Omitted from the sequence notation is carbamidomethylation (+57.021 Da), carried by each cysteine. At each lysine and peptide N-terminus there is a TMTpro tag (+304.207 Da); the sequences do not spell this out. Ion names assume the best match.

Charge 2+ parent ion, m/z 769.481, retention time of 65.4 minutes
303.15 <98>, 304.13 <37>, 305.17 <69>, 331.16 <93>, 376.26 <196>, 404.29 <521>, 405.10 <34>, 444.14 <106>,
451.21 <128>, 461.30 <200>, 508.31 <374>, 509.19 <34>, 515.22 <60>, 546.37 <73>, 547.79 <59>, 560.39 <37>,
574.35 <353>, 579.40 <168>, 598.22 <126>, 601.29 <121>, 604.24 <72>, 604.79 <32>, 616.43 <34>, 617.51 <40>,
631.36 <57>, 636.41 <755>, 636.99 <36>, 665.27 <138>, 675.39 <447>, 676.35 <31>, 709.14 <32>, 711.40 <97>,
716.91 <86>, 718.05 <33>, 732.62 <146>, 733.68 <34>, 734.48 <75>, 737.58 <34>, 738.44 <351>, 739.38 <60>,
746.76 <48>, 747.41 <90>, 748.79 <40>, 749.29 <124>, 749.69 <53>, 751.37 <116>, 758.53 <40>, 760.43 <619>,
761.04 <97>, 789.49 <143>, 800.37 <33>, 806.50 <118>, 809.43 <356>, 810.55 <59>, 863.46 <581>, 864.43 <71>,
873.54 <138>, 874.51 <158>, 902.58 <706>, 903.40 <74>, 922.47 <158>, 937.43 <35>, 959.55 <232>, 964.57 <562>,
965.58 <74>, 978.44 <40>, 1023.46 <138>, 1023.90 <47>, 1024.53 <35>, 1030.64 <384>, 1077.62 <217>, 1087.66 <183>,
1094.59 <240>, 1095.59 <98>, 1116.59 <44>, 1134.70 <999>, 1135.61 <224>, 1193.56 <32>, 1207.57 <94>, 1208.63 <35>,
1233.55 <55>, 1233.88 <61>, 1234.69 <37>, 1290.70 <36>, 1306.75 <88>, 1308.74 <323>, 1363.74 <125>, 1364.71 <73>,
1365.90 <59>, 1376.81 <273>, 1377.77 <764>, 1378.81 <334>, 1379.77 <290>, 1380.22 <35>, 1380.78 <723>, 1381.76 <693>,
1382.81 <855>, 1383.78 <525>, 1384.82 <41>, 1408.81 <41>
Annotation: 1134.70 (y10) | 636.41 (y4) | 902.58 (b7) | 760.43 (parent-H2O^2+) | 863.46 (y7) | 964.57 (y8) | 404.29 (b1) | 675.39 (b4) | 1030.64 (b9) | 508.31 (y2) | 574.35 (b3) | 959.55 (b8) | 1135.61 (y10 isotope) | 1077.62 (y9) | 461.30 (b2) | 376.26 (a1) | 1087.66 (b10) | 579.40 (y3) | 789.49 (b6) | 451.21 (y1) | 806.50 (y6) | 903.40 (b7 isotope) | 965.58 (y8 isotope) | 546.37 (a3) | 864.43 (y7 isotope) | 1116.59 (y10-H2O) | 405.10 (b1 isotope) | 509.19 (y2 isotope) | 676.35 (b4 isotope)
Peptide: VGLTGGIGAGK, secure
Molecular formula: C56[13C]14H122N14[15N]4O19; Calculated mass: 1536.9485 Da; Backbone bonds with an ion: 10 of 10; Source protein: Dephospho-CoA kinase (coaE, A0A291Q662); Position in protein: 4-14; Measured neutral mass: 1536.947 Da

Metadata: The sample is from Streptomyces formicae. The sample: material: whole-cell biomass; medium: SFM agar; time: 5 days growth. Digestion was done with trypsin. Instrument used: Orbitrap Eclipse. Fragmentation used: CID. Fragment tolerance: 0.5 m/z.